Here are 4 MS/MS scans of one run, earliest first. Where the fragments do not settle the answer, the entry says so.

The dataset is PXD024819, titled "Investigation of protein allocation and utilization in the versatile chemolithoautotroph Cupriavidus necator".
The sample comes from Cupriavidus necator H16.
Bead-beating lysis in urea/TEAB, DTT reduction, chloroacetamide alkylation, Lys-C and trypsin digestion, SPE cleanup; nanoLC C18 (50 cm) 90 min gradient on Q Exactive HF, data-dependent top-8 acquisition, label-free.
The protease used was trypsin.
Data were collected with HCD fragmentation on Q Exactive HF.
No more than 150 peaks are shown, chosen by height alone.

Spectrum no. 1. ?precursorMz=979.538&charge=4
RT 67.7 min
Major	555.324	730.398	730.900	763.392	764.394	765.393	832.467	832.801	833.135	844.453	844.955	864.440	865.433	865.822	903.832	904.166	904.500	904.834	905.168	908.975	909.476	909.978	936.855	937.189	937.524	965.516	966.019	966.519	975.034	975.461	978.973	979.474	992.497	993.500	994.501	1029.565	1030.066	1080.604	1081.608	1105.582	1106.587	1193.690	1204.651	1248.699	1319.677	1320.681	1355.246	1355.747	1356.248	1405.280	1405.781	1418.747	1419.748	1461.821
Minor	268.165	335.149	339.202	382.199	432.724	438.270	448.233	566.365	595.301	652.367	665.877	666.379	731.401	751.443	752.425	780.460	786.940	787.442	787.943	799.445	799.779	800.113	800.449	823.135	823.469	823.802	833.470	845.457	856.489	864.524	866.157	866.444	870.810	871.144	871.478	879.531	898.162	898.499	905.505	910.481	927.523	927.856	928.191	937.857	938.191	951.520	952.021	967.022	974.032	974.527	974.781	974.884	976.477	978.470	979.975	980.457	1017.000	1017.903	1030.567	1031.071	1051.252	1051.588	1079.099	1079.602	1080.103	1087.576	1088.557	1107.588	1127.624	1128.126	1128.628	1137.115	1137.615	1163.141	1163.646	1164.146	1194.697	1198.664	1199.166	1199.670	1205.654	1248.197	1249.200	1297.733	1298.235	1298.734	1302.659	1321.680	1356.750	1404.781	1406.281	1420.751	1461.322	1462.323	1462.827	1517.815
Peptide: REIGVPVLTDIHEIDEIKPVAAVVDVLQTPAFLC(cam)R as its M+2 isotope
Certainty: 99%
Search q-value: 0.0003
Organism: Cupriavidus necator
Explained peaks:
- 268.165: PVA internal
- 335.149: y2
- 339.202: PVAA internal
- 382.199: y6++
- 432.724: y7++
- 438.270: PVAAV internal
- 448.233: y3
- 555.324: b5
- 595.301: y4
- 665.877: b12++
- 666.379: b12++ isotope
- 730.398: b13++
- 730.900: b13++ isotope
- 731.401: b13++ 2nd isotope
- 751.443: b7
- 763.392: y6
- 764.394: y6 isotope
- 765.393: y6 2nd isotope
- 786.940: b14++
- 787.442: b14++ isotope
- 787.943: b14++ 2nd isotope
- 799.445: b22+++
- 799.779: b22+++ isotope
- 800.113: b22+++ 2nd isotope
- 800.449: b22+++ 3rd isotope
- 832.467: b23+++
- 832.801: b23+++ isotope
- 833.135: b23+++ 2nd isotope
- 833.470: b23+++ 3rd isotope
- 844.453: b15++
- 844.955: b15++ isotope
- 845.457: b15++ 2nd isotope
- 864.440: y7
- 864.524: b8
- 903.832: b25+++
- 904.166: b25+++ isotope
- 904.500: b25+++ 2nd isotope
- 904.834: b25+++ 3rd isotope
- 908.975: b16++
- 909.476: b16++ isotope
- 909.978: b16++ 2nd isotope
- 910.481: b16++ 3rd isotope
- 936.855: b26+++
- 937.189: b26+++ isotope
- 937.524: b26+++ 2nd isotope
- 937.857: b26+++ 3rd isotope
- 965.516: b17++
- 966.019: b17++ isotope
- 966.519: b17++ 2nd isotope
- 967.022: b17++ 3rd isotope
- 974.781: parent-NH3++++
- 975.034: parent-NH3++++ isotope
- 992.497: y8
- 993.500: y8 isotope
- 994.501: y8 2nd isotope
- 1029.565: b18++
- 1030.066: b18++ isotope
- 1030.567: b18++ 2nd isotope
- 1031.071: b18++ 3rd isotope
- 1080.604: b10
- 1081.608: b10 isotope
- 1087.576: y9-H2O
- 1088.557: y9-NH3
- 1105.582: y9
- 1106.587: y9 isotope
- 1107.588: y9 2nd isotope
- 1127.624: b20++
- 1128.126: b20++ isotope
- 1128.628: b20++ 2nd isotope
- 1163.141: b21++
- 1163.646: b21++ isotope
- 1164.146: b21++ 2nd isotope
- 1193.690: b11
- 1194.697: b11 isotope
- 1198.664: b22++
- 1199.166: b22++ isotope
- 1199.670: b22++ 2nd isotope
- 1204.651: y10
- 1205.654: y10 isotope
- 1248.197: b23++
- 1248.699: b23++ isotope
- 1249.200: b23++ 2nd isotope
- 1297.733: b24++
- 1298.235: b24++ isotope
- 1298.734: b24++ 2nd isotope
- 1302.659: y11-NH3
- 1319.677: y11
- 1320.681: y11 isotope
- 1321.680: y11 2nd isotope
- 1355.246: b25++
- 1355.747: b25++ isotope
- 1356.248: b25++ 2nd isotope
- 1356.750: b25++ 3rd isotope
- 1404.781: b26++
- 1405.280: b26++ isotope
- 1405.781: b26++ 2nd isotope
- 1406.281: b26++ 3rd isotope
- 1418.747: y12
- 1419.748: y12 isotope
- 1420.751: y12 2nd isotope
- 1461.322: b27++
- 1461.821: b27++ isotope
- 1462.323: b27++ 2nd isotope
- 1462.827: b27++ 3rd isotope
- 1517.815: y13

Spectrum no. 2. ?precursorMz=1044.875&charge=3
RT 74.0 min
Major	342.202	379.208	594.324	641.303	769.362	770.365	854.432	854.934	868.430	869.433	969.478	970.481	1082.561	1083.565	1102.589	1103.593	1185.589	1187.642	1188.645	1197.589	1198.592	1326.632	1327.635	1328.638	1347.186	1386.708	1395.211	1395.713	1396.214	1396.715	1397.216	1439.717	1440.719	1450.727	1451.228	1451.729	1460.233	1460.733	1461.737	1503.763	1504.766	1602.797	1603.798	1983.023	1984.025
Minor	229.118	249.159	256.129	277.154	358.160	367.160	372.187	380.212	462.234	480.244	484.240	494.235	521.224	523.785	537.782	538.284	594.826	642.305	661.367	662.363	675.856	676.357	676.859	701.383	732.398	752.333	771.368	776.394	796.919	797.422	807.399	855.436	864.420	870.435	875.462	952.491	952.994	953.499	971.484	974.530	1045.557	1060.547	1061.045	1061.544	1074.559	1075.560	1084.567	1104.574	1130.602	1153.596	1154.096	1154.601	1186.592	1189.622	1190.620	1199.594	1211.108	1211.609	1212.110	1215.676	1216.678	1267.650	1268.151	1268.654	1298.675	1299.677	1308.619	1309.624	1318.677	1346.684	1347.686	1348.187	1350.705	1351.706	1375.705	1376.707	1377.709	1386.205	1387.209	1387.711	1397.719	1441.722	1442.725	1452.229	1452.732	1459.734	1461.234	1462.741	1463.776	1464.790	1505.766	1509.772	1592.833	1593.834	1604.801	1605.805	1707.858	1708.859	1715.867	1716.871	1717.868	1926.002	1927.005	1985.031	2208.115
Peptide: IVEPGTIDVSHGPILYLEDLTVQFDGFR as its M+2 isotope
Certainty: 99%
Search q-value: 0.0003
Organism: Cupriavidus necator
Explained peaks:
- 229.118: VE internal
- 249.159: LY-CO internal
- 256.129: PGT internal
- 277.154: LY internal
- 342.202: b3
- 358.160: LED internal
- 379.208: y3
- 380.212: y3 isotope
- 484.240: PGTID internal
- 494.235: y4
- 521.224: YLED internal
- 641.303: y5
- 642.305: y5 isotope
- 752.333: y6-NH3
- 769.362: y6
- 770.365: y6 isotope
- 771.368: y6 2nd isotope
- 868.430: y7
- 869.433: y7 isotope
- 870.435: y7 2nd isotope
- 969.478: y8
- 970.481: y8 isotope
- 971.484: y8 2nd isotope
- 1060.547: y18++
- 1061.045: y18++ isotope
- 1061.544: y18++ 2nd isotope
- 1082.561: y9
- 1083.565: y9 isotope
- 1084.567: y9 2nd isotope
- 1153.596: y20++
- 1154.096: y20++ isotope
- 1154.601: y20++ 2nd isotope
- 1197.589: y10
- 1198.592: y10 isotope
- 1199.594: y10 2nd isotope
- 1211.108: y21++
- 1211.609: y21++ isotope
- 1212.110: y21++ 2nd isotope
- 1267.650: y22++
- 1268.151: y22++ isotope
- 1268.654: y22++ 2nd isotope
- 1308.619: y11-H2O
- 1309.624: y11-H2O isotope
- 1326.632: y11
- 1327.635: y11 isotope
- 1328.638: y11 2nd isotope
- 1346.684: y24++
- 1347.186: y24++ isotope
- 1347.686: y24++ 2nd isotope
- 1348.187: y24++ 3rd isotope
- 1386.205: y25-H2O++
- 1386.708: y25-NH3++
- 1387.209: y25-NH3++ isotope
- 1387.711: y25-NH3++ 2nd isotope
- 1395.211: y25++
- 1395.713: y25++ isotope
- 1396.214: y25++ 2nd isotope
- 1396.715: y25++ 3rd isotope
- 1439.717: y12
- 1440.719: y12 isotope
- 1441.722: y12 2nd isotope
- 1442.725: y12 3rd isotope
- 1450.727: y26-H2O++
- 1451.228: y26-H2O++ isotope
- 1451.729: y26-H2O++ 2nd isotope
- 1452.229: y26-H2O++ 3rd isotope
- 1459.734: y26++
- 1460.233: y26++ isotope
- 1460.733: y26++ 2nd isotope
- 1461.234: y26++ 3rd isotope
- 1715.867: y14
- 1716.871: y14 isotope
- 1717.868: y14 2nd isotope
- 1926.002: y16
- 1927.005: y16 isotope
- 1983.023: y17
- 1984.025: y17 isotope
- 1985.031: y17 2nd isotope

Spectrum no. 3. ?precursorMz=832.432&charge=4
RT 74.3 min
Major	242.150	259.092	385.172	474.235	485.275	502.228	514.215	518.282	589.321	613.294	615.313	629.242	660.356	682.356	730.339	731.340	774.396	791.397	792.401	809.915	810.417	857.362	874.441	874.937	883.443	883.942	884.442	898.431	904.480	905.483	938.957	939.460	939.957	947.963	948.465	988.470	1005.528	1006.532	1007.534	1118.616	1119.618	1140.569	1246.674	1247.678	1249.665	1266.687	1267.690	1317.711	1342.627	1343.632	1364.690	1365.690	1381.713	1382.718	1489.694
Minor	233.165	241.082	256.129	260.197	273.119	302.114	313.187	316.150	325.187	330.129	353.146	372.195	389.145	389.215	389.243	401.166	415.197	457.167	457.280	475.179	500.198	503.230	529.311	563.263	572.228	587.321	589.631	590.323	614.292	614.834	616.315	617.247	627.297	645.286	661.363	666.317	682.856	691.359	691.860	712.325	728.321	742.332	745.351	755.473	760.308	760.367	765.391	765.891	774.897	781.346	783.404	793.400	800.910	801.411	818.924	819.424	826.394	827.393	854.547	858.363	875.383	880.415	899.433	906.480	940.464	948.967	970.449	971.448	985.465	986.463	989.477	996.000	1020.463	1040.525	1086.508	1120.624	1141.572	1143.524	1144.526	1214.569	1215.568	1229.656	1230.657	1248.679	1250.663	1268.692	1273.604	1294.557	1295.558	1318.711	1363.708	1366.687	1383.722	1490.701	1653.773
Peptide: QIFLVDTHVNVDPSAEELAQITLMAAEELK as its M+2 isotope
Certainty: 90%
Lower-ranked matches: QIFLVDTHVNVDPTADELAQITLMAAEELK as its M+2 isotope (confidence 5%)
The evidence is split between these peptides.
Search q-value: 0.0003
Organism: Cupriavidus necator
Explained peaks for the leading candidate:
- 241.082: EE-H2O internal
- 242.150: b2
- 256.129: PSA internal
- 259.092: EE internal
- 260.197: y2
- 313.187: VNV internal
- 316.150: VDT internal
- 330.129: AEE internal
- 372.195: b3-NH3
- 385.172: PSAE internal
- 389.215: b3
- 389.243: y3
- 401.166: AAEE internal
- 485.275: b4-NH3
- 514.215: PSAEE internal
- 518.282: y4
- 589.321: y5
- 590.323: y5 isotope
- 614.834: y11-H2O++
- 627.297: PSAEEL internal
- 660.356: y6
- 661.363: y6 isotope
- 682.356: b12-H2O++
- 682.856: b12-H2O++ isotope
- 691.359: b12++
- 691.860: b12++ isotope
- 774.396: b14-H2O++
- 774.897: b14-H2O++ isotope
- 783.404: b14++
- 791.397: y7
- 792.401: y7 isotope
- 793.400: y7 2nd isotope
- 809.915: b15-H2O++
- 810.417: b15-H2O++ isotope
- 818.924: b15++
- 819.424: b15++ isotope
- 874.441: b16-H2O++
- 874.937: b16-H2O++ isotope
- 883.443: b16++
- 883.942: b16++ isotope
- 884.442: b16++ 2nd isotope
- 904.480: y8
- 905.483: y8 isotope
- 906.480: y8 2nd isotope
- 938.957: b17-H2O++
- 939.460: b17-H2O++ isotope
- 939.957: b17-H2O++ 2nd isotope
- 940.464: b17-H2O++ 3rd isotope
- 947.963: b17++
- 948.465: b17++ isotope
- 948.967: b17++ 2nd isotope
- 996.000: b18-NH3++
- 1005.528: y9
- 1006.532: y9 isotope
- 1007.534: y9 2nd isotope
- 1118.616: y10
- 1119.618: y10 isotope
- 1120.624: y10 2nd isotope
- 1229.656: y11-NH3
- 1230.657: y11-NH3 isotope
- 1246.674: y11
- 1247.678: y11 isotope
- 1248.679: y11 2nd isotope
- 1249.665: b11-NH3
- 1250.663: b11-NH3 isotope
- 1266.687: b11
- 1267.690: b11 isotope
- 1268.692: b11 2nd isotope
- 1317.711: y12
- 1318.711: y12 isotope
- 1363.708: b12-H2O
- 1364.690: b12-NH3
- 1365.690: b12-NH3 isotope
- 1366.687: b12-NH3 2nd isotope
- 1381.713: b12
- 1382.718: b12 isotope
- 1383.722: b12 2nd isotope

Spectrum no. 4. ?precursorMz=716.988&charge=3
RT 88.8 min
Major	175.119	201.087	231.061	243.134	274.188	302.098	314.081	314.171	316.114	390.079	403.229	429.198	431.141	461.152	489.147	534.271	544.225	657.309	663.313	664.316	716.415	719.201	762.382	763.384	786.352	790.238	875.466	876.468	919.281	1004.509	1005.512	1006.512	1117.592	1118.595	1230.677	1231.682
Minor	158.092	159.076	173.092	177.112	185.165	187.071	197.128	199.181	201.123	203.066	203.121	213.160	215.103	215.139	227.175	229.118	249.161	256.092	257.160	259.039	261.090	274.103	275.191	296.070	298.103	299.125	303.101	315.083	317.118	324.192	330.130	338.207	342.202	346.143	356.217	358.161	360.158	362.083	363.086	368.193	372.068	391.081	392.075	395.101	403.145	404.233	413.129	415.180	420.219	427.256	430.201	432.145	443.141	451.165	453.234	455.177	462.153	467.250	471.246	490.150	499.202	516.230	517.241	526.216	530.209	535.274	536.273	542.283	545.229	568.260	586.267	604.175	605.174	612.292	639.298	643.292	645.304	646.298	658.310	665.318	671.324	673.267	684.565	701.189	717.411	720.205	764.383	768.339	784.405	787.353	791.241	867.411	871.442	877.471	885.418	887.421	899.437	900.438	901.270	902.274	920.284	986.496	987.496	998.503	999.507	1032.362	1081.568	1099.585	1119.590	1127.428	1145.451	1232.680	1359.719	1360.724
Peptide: C(pyrocam)DMVDDAELLELVEMEVR
Certainty: 75%
Explained peaks:
- 158.092: y1-NH3
- 159.076: DA-CO internal
- 173.092: AE-CO internal
- 175.119: y1
- 185.165: LV-CO internal
- 187.071: DA internal
- 199.181: LL-CO internal
- 201.087: AE internal
- 201.123: VE-CO internal
- 203.066: DD-CO internal
- 213.160: LV internal
- 215.103: VD internal
- 215.139: EL-CO internal
- 227.175: LL internal
- 229.118: VE internal
- 231.061: DD internal
- 243.134: EL internal
- 257.160: y2-NH3
- 259.039: b2
- 261.090: EM internal
- 274.188: y2
- 275.191: y2 isotope
- 298.103: DAE-H2O internal
- 302.098: DDA internal
- 303.101: DDA internal isotope
- 314.171: AEL internal
- 316.114: DAE internal
- 317.118: DAE internal isotope
- 324.192: ELV-H2O internal
- 330.130: VDD internal
- 338.207: ELL-H2O internal
- 342.202: ELV internal
- 346.143: DMV internal
- 356.217: ELL internal
- 360.158: VEM internal
- 362.083: a3
- 363.086: a3 isotope
- 372.068: b3-H2O
- 390.079: b3
- 391.081: b3 isotope
- 403.229: y3
- 404.233: y3 isotope
- 427.256: AELL internal
- 429.198: DAEL internal
- 430.201: DAEL internal isotope
- 431.141: DDAE internal
- 432.145: DDAE internal isotope
- 461.152: a4
- 462.153: a4 isotope
- 471.246: ELVE internal
- 489.147: b4
- 490.150: b4 isotope
- 517.241: y4-NH3
- 534.271: y4
- 535.274: y4 isotope
- 536.273: y4 2nd isotope
- 604.175: b5
- 605.174: b5 isotope
- 645.304: y5-H2O
- 663.313: y5
- 664.316: y5 isotope
- 665.318: y5 2nd isotope
- 701.189: b6-H2O
- 719.201: b6
- 720.205: b6 isotope
- 762.382: y6
- 763.384: y6 isotope
- 764.383: y6 2nd isotope
- 790.238: b7
- 791.241: b7 isotope
- 871.442: y15-H2O++
- 875.466: y7
- 876.468: y7 isotope
- 877.471: y7 2nd isotope
- 901.270: b8-H2O
- 902.274: b8-H2O isotope
- 919.281: b8
- 920.284: b8 isotope
- 986.496: y8-H2O
- 987.496: y8-H2O isotope
- 1004.509: y8
- 1005.512: y8 isotope
- 1006.512: y8 2nd isotope
- 1032.362: b9
- 1099.585: y9-H2O
- 1117.592: y9
- 1118.595: y9 isotope
- 1119.590: y9 2nd isotope
- 1127.428: b10-H2O
- 1145.451: b10
- 1230.677: y10
- 1231.682: y10 isotope
- 1232.680: y10 2nd isotope
- 1359.719: y11
- 1360.724: y11 isotope